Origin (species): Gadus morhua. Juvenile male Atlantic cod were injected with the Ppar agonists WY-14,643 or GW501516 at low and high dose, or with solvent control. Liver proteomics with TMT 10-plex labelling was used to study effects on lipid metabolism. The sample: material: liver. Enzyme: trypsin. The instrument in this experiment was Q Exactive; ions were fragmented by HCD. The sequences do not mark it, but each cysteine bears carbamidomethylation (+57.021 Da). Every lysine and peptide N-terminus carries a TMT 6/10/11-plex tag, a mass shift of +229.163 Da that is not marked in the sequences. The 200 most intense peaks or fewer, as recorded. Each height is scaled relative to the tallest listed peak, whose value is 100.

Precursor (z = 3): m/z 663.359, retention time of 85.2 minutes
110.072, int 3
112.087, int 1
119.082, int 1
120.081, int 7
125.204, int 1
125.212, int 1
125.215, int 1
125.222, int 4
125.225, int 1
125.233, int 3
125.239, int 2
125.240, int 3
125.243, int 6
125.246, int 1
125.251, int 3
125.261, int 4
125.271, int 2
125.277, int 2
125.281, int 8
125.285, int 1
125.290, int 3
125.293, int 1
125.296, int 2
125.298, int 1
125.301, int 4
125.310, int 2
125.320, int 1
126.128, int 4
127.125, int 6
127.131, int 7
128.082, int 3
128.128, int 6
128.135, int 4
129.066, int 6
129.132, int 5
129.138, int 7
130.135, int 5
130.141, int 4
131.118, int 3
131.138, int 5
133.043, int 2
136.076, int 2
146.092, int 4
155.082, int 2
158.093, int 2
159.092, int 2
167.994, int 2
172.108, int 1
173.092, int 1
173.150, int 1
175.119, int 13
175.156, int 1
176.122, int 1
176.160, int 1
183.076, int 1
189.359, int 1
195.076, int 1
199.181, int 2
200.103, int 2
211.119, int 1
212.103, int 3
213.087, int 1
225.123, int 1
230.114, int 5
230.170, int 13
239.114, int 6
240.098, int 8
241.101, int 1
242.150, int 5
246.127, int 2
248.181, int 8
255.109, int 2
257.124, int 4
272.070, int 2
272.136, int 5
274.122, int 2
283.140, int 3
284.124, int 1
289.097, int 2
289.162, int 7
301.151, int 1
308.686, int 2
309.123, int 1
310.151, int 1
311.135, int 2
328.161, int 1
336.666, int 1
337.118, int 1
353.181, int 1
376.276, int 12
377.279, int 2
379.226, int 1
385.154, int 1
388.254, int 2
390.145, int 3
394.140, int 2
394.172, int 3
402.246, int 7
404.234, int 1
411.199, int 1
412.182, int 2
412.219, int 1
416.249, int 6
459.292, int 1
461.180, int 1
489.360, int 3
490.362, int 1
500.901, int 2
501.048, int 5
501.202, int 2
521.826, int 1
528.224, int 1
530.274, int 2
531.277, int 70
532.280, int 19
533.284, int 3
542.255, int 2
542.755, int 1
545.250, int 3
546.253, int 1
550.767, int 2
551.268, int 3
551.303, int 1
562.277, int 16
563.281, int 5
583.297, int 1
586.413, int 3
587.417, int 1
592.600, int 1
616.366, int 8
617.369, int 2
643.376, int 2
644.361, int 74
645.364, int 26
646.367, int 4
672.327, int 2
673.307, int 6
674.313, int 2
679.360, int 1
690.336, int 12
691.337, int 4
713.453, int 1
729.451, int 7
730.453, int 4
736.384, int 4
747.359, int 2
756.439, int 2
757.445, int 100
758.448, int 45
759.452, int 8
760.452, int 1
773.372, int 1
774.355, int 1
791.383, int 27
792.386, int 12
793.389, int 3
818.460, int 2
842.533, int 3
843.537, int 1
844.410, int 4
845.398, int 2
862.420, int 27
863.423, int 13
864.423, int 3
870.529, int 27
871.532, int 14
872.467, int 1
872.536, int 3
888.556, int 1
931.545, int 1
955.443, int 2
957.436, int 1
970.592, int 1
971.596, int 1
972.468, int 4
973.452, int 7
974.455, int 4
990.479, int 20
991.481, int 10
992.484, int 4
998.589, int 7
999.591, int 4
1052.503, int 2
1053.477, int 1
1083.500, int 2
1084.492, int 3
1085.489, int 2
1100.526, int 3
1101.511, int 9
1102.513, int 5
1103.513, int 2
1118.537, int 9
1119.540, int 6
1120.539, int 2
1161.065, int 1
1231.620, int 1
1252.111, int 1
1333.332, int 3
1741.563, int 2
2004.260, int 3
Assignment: WDILIQQATQCLNR
Match probability: 99%
Alternatives: none found
Mods: only the fixed ones | Molecular formula: C84[13C]4H143N24[15N]O25S | Monoisotopic mass: 1987.0512 Da | Matched intensity: 77% | Cleavages seen: 13 of 13 | Observed mass: 1987.055 Da | Stretches of unproven order: none
Fragment annotation:
ion	m/z
y1	175.119
y2	289.162
y3	402.246
y4	562.277
y5	690.336
y6	791.383
y7	862.420
y8	990.479
y9	1118.537
y10	1231.620
b1	416.249
b2	531.277
b3	644.361
b4	757.445
b5	870.529
b6	998.589
y1-NH3	158.093
y2-NH3	272.136
y4-NH3	545.250
y5-NH3	673.307
y6-H2O	773.372
y6-NH3	774.355
y7-H2O	844.410
y7-NH3	845.398
y8-H2O	972.468
y8-NH3	973.452
y9-H2O	1100.526
y9-NH3	1101.511
y9-H2O^2+	550.767
a1	388.254
a3	616.366
a4	729.451
a5	842.533
a6	970.592
int(AT-H2O)	155.082
int(QA-CO)	172.108
int(AT)	173.092
int(QA)	200.103
int(TQ-H2O)	212.103
int(TQ)	230.114
int(IQ)	242.150
int(CL-CO)	246.127
int(QQ)	257.124
int(CL)	274.122
int(QAT-H2O)	283.140
int(QC)	289.097
int(QAT)	301.151
int(QQA)	328.161
int(TQC)	390.145
int(ATQC)	461.180
immonium R-NH3	112.087
immonium C(cam)	133.043
immonium W	159.092
whole tag	230.170
tag reporter	126.128
tag reporter	127.125
tag reporter	127.131
tag reporter	128.128
tag reporter	128.135
tag reporter	129.132
tag reporter	129.138
tag reporter	130.135
tag reporter	130.141
tag reporter	131.138
y1 13C	176.122
b2 13C	532.280
b2 13C2	533.284
y4-NH3 13C	546.253
y9-H2O^2+ 13C	551.268
y4 13C	563.281
a3 13C	617.369
b3 13C	645.364
b3 13C2	646.367
y5-NH3 13C	674.313
y5 13C	691.337
a4 13C	730.453
b4 13C	758.448
b4 13C2	759.452
b4 13C3	760.452
y6 13C	792.386
y6 13C2	793.389
a5 13C	843.537
y7 13C	863.423
y7 13C2	864.423
b5 13C	871.532
b5 13C2	872.536
a6 13C	971.596
y8-NH3 13C	974.455
y8 13C	991.481
y8 13C2	992.484
b6 13C	999.591
y9-NH3 13C	1102.513
y9-NH3 13C2	1103.513
y9 13C	1119.540
y9 13C2	1120.539